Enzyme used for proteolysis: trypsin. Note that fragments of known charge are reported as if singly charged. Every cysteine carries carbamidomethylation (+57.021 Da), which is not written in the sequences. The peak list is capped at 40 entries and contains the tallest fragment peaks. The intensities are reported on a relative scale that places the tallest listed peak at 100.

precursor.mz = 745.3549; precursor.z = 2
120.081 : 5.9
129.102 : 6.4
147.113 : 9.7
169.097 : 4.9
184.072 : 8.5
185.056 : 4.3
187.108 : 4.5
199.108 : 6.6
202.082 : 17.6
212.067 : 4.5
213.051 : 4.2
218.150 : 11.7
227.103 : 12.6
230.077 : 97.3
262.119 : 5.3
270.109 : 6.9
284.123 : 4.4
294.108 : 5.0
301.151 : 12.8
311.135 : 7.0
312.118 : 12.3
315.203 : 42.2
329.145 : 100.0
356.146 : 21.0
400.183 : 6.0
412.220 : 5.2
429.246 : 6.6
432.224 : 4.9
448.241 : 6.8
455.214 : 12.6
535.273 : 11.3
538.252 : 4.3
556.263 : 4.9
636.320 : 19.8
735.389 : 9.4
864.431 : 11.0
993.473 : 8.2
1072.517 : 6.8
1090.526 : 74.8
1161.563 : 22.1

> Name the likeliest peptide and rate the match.
NDVAPEEVTSTEAK
Estimated confidence: 0.99

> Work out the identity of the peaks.
147.113 -> y1; 218.150 -> y2; 448.241 -> y4; 535.273 -> y5; 636.320 -> y6; 735.389 -> y7; 864.431 -> y8; 993.473 -> y9; 1090.526 -> y10; 1161.563 -> y11; 230.077 -> b2; 329.145 -> b3; 400.183 -> b4; 129.102 -> y1-H2O; 1072.517 -> y10-H2O; 212.067 -> b2-H2O; 213.051 -> b2-NH3; 311.135 -> b3-H2O; 312.118 -> b3-NH3; 202.082 -> a2; 301.151 -> a3; 169.097 -> internal AP; 199.108 -> internal PE-CO; 227.103 -> internal PE; 356.146 -> internal PEE; 455.214 -> internal PEEV; 556.263 -> internal PEEVT

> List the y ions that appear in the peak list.
y1, y2, y4, y5, y6, y7, y8, y9, y10 and y11.